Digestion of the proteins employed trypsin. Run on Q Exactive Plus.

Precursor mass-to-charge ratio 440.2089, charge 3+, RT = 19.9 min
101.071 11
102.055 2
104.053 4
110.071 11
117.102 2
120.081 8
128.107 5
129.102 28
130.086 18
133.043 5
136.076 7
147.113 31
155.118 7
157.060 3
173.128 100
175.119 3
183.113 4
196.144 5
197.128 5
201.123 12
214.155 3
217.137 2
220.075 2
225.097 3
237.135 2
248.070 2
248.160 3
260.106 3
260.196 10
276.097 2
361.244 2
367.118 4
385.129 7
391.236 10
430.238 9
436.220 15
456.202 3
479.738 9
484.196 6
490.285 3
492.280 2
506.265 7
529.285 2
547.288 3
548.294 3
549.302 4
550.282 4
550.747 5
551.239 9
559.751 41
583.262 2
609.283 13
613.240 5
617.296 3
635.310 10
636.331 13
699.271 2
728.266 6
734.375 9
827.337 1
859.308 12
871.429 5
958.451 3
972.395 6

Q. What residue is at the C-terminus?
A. Lysine, written K.

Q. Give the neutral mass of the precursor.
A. 1317.605 Da, i.e. (m/z − 1.00728) × 3.

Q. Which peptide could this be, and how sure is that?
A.
  TVC[Carbamidomethyl]SHVEN[Deamidated]MIK, probability 99%

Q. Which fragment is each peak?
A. a2 = 173.13; y9 2+ = 559.75; y1 = 147.11; y1-H2O = 129.10; y1-NH3 = 130.09; y7 2+ = 436.22; y10 2+ = 609.28; b2 = 201.12; imm. H = 110.07; y2 = 260.20; y5 = 635.31; y3 = 391.24; y8 2+ = 479.74; y6 = 734.38; y9-NH3 2+ = 551.24; y4 = 506.27; C[Carbamidomethyl]SH internal = 385.13; VC[Carbamidomethyl]SH internal = 484.20; imm. C(cam) = 133.04; y7 = 871.43; y9-H2O 2+ = 550.75; b2-H2O = 183.11; C[Carbamidomethyl]SH-H2O internal = 367.12; imm. M = 104.05; SH internal = 225.10; VC[Carbamidomethyl] internal = 260.11; y5-H2O = 617.30; C[Carbamidomethyl]S internal = 248.07; imm. E = 102.06; C[Carbamidomethyl]S-CO internal = 220.08; HV internal = 237.14

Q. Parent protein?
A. Large ribosomal subunit protein uL6 (NEZAVI_LOCUS15330, A0A9P0MZ24), residues 276 to 286.

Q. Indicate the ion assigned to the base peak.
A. Peak m/z 173.128 -> a2: the first 2 residues (TV), charge 1+, minus CO.

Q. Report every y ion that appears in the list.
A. y1, y2, y3, y4, y5, y6, y7, y8, y9 and y10.

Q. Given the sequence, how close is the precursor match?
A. Calculated m/z: 440.2092; error: -0.6 ppm.